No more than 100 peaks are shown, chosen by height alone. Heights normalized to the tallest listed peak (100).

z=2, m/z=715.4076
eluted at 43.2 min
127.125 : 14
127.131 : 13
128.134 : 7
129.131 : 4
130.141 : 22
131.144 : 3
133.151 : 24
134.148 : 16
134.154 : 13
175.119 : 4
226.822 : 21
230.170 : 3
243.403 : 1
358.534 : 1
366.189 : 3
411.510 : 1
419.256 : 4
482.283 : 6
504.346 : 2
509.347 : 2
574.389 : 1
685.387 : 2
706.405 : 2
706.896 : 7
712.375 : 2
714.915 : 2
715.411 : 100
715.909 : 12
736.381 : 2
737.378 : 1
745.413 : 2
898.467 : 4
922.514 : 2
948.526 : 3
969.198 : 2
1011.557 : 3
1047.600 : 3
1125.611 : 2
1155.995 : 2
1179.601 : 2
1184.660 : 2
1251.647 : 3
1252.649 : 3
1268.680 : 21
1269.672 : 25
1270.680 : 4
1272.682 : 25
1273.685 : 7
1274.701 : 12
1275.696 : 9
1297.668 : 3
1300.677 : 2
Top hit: [+304.2071]-NISVTEVHAR
Match probability: 99%
Calculated monoisotopic mass: 1428.8010 Da | Mass error: -0.2 ppm | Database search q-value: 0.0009 | Residues whose order the peaks leave open: S3-V4, T5-E6
Labelled peaks: reporter (127.125), reporter (127.131), reporter (128.134), reporter (129.131), reporter (130.141), reporter (131.144), reporter (133.151), reporter (134.148), reporter (134.154), y1 (175.119), y3-NH3 (366.189), b1 (419.256), y4 (482.283), a2 (504.346), prec-H2O 2+ (706.405), prec-NH3 2+ (706.896), y6 (712.375), prec 2+ (715.411), prec 2+ iso1 (715.909), y8 (898.467), b6 (948.526), y9 (1011.557), b7 (1047.600), b8 (1184.660)

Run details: Digest: trypsin. Measurements were performed with Orbitrap Fusion Lumos as the instrument.